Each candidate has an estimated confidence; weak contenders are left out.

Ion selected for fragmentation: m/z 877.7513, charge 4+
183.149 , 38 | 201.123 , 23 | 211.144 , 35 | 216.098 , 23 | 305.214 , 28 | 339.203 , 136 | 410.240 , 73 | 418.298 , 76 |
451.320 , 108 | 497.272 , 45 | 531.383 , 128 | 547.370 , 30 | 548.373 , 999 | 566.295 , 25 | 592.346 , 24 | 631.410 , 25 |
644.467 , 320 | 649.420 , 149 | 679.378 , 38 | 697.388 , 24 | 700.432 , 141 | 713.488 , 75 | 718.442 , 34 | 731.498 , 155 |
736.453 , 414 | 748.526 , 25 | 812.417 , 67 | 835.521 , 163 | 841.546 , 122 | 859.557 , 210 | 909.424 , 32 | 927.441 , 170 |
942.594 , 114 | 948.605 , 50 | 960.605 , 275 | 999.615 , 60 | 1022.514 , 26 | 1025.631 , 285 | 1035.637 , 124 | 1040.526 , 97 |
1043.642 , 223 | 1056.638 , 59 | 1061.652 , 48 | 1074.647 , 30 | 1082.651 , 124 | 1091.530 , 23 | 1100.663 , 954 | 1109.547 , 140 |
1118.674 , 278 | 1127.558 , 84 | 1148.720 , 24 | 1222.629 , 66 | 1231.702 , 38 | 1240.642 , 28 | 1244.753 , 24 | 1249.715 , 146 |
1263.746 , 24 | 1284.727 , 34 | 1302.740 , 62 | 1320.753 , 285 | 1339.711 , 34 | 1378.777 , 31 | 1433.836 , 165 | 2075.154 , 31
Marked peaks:
451.320 y1
548.373 y2
649.420 y3
736.453 y4
835.521 y5
948.605 y6
1035.637 y7
1148.720 y8
1263.746 y9
1378.777 y10
2075.154 y17
418.298 b1
531.383 b2
644.467 b3
731.498 b4
859.557 b5
960.605 b6
1061.652 b7
1118.674 b8
1249.715 b9
1320.753 b10
1433.836 b11
631.410 y3-H2O
718.442 y4-H2O
713.488 b4-H2O
841.546 b5-H2O
942.594 b6-H2O
1043.642 b7-H2O
1100.663 b8-H2O
1231.702 b9-H2O
1302.740 b10-H2O
183.149 internal IP-CO
201.123 internal LS
211.144 internal IP
216.098 internal SQ
339.203 internal PLQ
410.240 internal PLQA
497.272 internal PLQAS
305.214 cleaved tag
Candidates: {"(tmtpro)-ILLSQTTGMAIPLQASSLDDISLVSTPK(tmtpro)": 0.99}
PTMs: a TMTpro tag on the N-terminus and a TMTpro tag on K28 | Molecular formula: C143[13C]14H269N33[15N]4O49S | Monoisotopic mass: 3506.9767 Da | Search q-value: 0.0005 | Source protein: Nucleoprotein TPR (Tpr, F1MA98) | Protein positions: 616-643 | Observed mass: 3506.976 Da | Residues the ladder does not order: P12-L18

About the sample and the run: Species of origin: Rattus norvegicus. Sample details: material: hippocampus; time: aged (70 weeks old at start); tmt mix: ethanol gavage and water gavage rats; fraction: 5. The proteins underwent trypsin digestion. The mass spectrometer used for acquisition was Q Exactive HF.